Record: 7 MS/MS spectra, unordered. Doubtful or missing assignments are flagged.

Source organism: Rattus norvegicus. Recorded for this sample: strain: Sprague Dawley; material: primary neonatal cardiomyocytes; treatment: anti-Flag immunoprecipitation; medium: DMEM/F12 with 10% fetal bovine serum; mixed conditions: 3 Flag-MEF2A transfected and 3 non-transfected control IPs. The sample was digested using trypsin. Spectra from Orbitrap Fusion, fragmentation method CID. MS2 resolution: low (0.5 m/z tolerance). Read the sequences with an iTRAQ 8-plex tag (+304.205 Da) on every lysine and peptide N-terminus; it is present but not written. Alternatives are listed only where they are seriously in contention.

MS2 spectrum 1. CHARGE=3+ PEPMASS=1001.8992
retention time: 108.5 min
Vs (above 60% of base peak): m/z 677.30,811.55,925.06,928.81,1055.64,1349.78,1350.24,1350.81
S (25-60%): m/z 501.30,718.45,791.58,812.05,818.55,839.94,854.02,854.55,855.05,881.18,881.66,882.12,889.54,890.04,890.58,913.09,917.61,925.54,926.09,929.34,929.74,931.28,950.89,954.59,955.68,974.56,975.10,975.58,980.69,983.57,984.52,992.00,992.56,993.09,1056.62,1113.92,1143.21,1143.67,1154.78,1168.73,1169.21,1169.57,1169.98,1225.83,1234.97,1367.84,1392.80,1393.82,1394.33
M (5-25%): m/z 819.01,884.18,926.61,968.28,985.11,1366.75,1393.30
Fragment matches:
b(13)++: 925.06
y(6): 1055.64
b(12)++: 889.54
b(4): 718.45
y(8): 1225.83
y(10): 1367.84
y(7): 1154.78
y(5): 954.59
y(6) 13C: 1056.62
b(14)++: 974.56
b(11)++: 854.02
y(16)++: 1143.21
y(4): 791.58
y(5) 13C: 955.68
b(10)++: 818.55
b(18)++: 1366.75
Putative peptide: NLADKAPSMVAAAVTYSKPR picked at isotope +1 0.75 / N(deam)LADKAPSMVAAAVTYSKPR 0.25
Deamidation and a 13C precursor both add about 1 Da.
Organism: Rattus norvegicus

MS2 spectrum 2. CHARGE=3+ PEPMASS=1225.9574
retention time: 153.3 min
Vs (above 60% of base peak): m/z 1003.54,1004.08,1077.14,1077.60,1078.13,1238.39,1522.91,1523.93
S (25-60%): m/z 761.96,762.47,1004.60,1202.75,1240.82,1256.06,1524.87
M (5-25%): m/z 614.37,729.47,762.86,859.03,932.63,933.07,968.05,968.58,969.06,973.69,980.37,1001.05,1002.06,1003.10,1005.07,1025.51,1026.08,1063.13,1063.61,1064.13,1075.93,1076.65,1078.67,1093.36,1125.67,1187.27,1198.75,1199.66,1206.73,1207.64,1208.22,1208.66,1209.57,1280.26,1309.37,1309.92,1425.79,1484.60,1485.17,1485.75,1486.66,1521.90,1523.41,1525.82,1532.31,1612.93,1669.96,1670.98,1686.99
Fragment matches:
y(11): 1522.91
b(13)++: 1077.14
b(12)++: 1003.54
y(11)++: 761.96
b(11)++: 968.05
y(10): 1425.79
y(12): 1669.96
y(2): 614.37
b(10)++: 932.63
y(15)++: 980.37
b(14)++: 1125.67
y(3): 729.47
y(12) 13C: 1670.98
b(9)++: 859.03
Putative peptide: FSKEEIDQMFAAFPPDVTGNLDYK picked at isotope +1 0.75

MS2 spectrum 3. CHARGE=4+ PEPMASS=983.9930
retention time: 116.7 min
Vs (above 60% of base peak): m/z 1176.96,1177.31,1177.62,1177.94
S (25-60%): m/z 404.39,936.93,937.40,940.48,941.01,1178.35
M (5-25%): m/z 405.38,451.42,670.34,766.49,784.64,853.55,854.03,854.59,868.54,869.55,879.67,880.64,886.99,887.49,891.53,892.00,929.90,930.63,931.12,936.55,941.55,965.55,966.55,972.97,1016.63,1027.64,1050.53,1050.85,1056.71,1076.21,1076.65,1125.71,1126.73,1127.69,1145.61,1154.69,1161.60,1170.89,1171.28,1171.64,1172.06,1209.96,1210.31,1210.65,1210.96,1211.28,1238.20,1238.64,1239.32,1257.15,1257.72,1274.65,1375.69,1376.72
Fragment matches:
y(29)+++: 1177.31
b(1): 404.39
y(22)+++: 936.93
b(8): 1125.71
y(5): 853.55
b(20)++: 1210.65
y(6): 1016.63
y(9): 1375.69
y(7): 1145.61
y(13)++: 891.53
b(8) 13C: 1126.73
y(8): 1274.65
y(4): 766.49
y(1): 451.42
b(17)++: 1076.21
y(18)++: 1154.69
b(1) 13C: 405.38
y(8)-NH3: 1257.72
y(9) 13C: 1376.72
b(5): 784.64
Putative peptide: VPLVAPEDLRDDVIENAPTAHTEEYSGEEK picked at isotope +1 0.60 / VPLVAPEDLRDDVIEN(deam)APTAHTEEYSGEEK 0.15 / VPLVAPEDLR(cit)DDVIENAPTAHTEEYSGEEK 0.05

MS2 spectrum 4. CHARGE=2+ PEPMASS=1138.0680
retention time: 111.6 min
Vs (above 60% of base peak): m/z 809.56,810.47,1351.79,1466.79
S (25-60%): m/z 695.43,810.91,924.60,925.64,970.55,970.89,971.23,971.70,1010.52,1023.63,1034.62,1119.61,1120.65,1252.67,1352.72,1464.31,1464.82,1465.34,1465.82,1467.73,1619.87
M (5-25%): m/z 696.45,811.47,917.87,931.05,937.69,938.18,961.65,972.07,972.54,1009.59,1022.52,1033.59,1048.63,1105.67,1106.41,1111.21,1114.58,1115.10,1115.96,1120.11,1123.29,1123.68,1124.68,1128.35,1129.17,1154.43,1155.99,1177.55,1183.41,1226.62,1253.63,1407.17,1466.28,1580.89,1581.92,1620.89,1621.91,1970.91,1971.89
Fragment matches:
y(5): 809.56
b(10): 1466.79
b(9): 1351.79
y(6): 924.60
b(10) 13C: 1467.73
y(7): 1023.63
b(9) 13C: 1352.72
b(8): 1252.67
b(4): 695.43
b(6): 1010.52
y(6) 13C: 925.64
y(11): 1580.89
y(11) 13C: 1581.92
b(8) 13C: 1253.63
b(7): 1123.68
b(7) 13C: 1124.68
b(7)-H2O: 1105.67
b(4) 13C: 696.45
Putative peptide: MSGDWELEVN(deam)GTEAK 0.75

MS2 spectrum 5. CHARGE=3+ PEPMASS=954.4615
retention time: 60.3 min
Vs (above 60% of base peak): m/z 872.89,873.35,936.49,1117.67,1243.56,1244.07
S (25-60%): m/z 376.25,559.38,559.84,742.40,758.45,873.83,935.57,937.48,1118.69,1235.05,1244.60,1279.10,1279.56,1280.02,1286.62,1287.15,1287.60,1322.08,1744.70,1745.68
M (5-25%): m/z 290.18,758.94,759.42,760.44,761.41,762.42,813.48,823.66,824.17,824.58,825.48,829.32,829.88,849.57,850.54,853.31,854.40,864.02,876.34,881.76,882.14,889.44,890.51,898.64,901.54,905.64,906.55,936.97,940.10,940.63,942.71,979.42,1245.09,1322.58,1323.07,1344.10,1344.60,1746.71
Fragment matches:
y(19)++: 872.89
y(23)++: 1244.07
b(5): 1117.67
b(5)++: 559.38
b(1): 376.25
y(19): 1744.70
y(19) 13C: 1745.68
b(22)++: 1286.62
b(5) 13C: 1118.69
y(13): 1322.58
y(8): 853.31
b(3): 905.64
b(23)++: 1344.60
y(2): 290.18
y(8) 13C: 854.40
y(19)-H2O++: 864.02
Putative peptide: APKPDGPGGGPGGSHMGGNYGDDR 0.90
Elemental formula: C106[13C]14H185N37[15N]2O40S
Error: -5.1 ppm
Backbone bonds with an ion: 7 of 23

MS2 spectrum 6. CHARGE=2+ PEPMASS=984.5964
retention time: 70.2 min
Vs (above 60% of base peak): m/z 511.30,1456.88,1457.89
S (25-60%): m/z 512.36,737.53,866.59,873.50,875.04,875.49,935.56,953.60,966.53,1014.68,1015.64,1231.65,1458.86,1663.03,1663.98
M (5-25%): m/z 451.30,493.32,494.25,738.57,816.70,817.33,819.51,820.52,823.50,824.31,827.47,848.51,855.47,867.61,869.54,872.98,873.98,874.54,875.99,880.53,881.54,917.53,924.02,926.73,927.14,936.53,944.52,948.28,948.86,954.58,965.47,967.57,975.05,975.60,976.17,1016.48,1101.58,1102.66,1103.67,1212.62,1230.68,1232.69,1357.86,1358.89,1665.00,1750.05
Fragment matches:
y(5): 511.30
b(8): 1456.88
b(8) 13C: 1457.89
y(10): 1014.68
b(3)-H2O: 935.56
b(2): 866.59
y(5) 13C: 512.36
b(3): 953.60
b(1): 737.53
y(11): 1101.58
y(12): 1230.68
b(3) 13C: 954.58
b(2) 13C: 867.61
y(9): 917.53
b(7): 1357.86
y(8): 820.52
precursor-H2O++: 975.05
b(1) 13C: 738.57
y(12)-H2O: 1212.62
y(5)-H2O: 493.32
b(2)-H2O: 848.51
b(7) 13C: 1358.89
Putative peptide: KESPPPLVPPAAR picked at isotope +1 0.99
Elemental formula: C76[13C]14H151N23[15N]2O23
Backbone bonds with an ion: 7 of 12
Organism: Rattus norvegicus

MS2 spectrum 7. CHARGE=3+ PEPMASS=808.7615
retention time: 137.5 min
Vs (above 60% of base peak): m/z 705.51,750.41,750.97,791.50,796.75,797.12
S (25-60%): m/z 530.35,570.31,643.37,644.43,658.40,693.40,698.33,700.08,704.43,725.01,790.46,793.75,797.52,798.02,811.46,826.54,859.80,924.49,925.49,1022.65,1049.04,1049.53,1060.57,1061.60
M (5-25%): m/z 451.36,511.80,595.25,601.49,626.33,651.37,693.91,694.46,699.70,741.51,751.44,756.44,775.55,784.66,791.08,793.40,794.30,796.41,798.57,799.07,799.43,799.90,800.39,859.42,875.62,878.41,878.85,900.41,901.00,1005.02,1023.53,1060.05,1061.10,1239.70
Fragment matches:
b(10)++: 750.41
b(15)++: 1060.57
y(7): 924.49
y(4): 570.31
y(5): 698.33
y(7) 13C: 925.49
b(6): 1022.65
y(6): 811.46
b(6) 13C: 1023.53
b(10)-H2O++: 741.51
b(5): 875.62
y(6)-H2O: 793.40
b(9)++: 693.91
Putative peptide: LTLENFYSNLILQHEER picked at isotope +1 0.55 / LTLENFYSN(deam)LILQHEER 0.35
Deamidation and a 13C precursor both add about 1 Da.
Organism: Rattus norvegicus